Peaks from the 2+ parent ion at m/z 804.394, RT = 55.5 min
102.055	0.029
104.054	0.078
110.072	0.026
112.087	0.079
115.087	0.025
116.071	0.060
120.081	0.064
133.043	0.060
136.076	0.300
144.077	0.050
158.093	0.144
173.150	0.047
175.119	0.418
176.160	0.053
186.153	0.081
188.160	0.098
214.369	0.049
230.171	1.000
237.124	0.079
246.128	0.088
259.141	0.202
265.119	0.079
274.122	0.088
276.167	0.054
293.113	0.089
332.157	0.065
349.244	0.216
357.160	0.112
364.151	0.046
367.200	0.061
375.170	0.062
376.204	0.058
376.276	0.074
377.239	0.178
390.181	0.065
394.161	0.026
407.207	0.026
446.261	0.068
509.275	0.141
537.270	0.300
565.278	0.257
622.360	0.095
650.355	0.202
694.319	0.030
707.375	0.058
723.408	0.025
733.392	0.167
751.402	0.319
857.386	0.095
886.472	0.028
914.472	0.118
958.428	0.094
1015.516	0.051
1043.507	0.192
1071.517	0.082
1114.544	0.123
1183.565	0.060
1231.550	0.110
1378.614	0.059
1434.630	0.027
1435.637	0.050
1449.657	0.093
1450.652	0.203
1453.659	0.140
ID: (+229.16)-FC(+57.02)LTYEASMTR
Confidence in the match: very strong, 99%
Close rivals: none in contention
Modifications: a TMT 6/10/11-plex tag on the N-terminus and carbamidomethylation on C2
Calculated monoisotopic mass: 1606.7686 Da
Share of listed intensity explained: 81%
Cleavages seen: 10 of 10
Neutral mass: 1606.773 Da
Residues the ladder does not order: none
Assignments:
102.055	0.029 = E immonium
104.054	0.078 = M immonium
110.072	0.026 = ?
112.087	0.079 = R-17 immonium
115.087	0.025 = ?
116.071	0.060 = ?
120.081	0.064 = F immonium
133.043	0.060 = C(cam) immonium
136.076	0.300 = Y immonium
144.077	0.050 = ?
158.093	0.144 = y_1-17
173.150	0.047 = ?
175.119	0.418 = y_1
176.160	0.053 = ?
186.153	0.081 = ?
188.160	0.098 = ?
214.369	0.049 = ?
230.171	1.000 = cleaved tag
237.124	0.079 = internal-TY-28
246.128	0.088 = internal-C(+57.02)L-28
259.141	0.202 = y_2-17
265.119	0.079 = internal-TY
274.122	0.088 = internal-C(+57.02)L
276.167	0.054 = y_2
293.113	0.089 = internal-YE
332.157	0.065 = ?
349.244	0.216 = a_1
357.160	0.112 = internal-C(+57.02)LT-18
364.151	0.046 = internal-YEA
367.200	0.061 = ?
375.170	0.062 = internal-C(+57.02)LT
376.204	0.058 = ?
376.276	0.074 = ?
377.239	0.178 = b_1
390.181	0.065 = y_3-17
394.161	0.026 = internal-TYE
407.207	0.026 = y_3
446.261	0.068 = ?
509.275	0.141 = a_2
537.270	0.300 = b_2
565.278	0.257 = y_5
622.360	0.095 = a_3
650.355	0.202 = b_3
694.319	0.030 = y_6
707.375	0.058 = ?
723.408	0.025 = a_4
733.392	0.167 = b_4-18
751.402	0.319 = b_4
857.386	0.095 = y_7
886.472	0.028 = a_5
914.472	0.118 = b_5
958.428	0.094 = y_8
1015.516	0.051 = a_6
1043.507	0.192 = b_6
1071.517	0.082 = y_9
1114.544	0.123 = b_7
1183.565	0.060 = b_8-18
1231.550	0.110 = y_10
1378.614	0.059 = ?
1434.630	0.027 = ?
1435.637	0.050 = ?
1449.657	0.093 = ?
1450.652	0.203 = ?
1453.659	0.140 = ?

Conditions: Sample species: Mus musculus. Sample conditions: material: skeletal muscle. Enzymatic digestion was performed using trypsin. Note that the instrument was Q Exactive HF.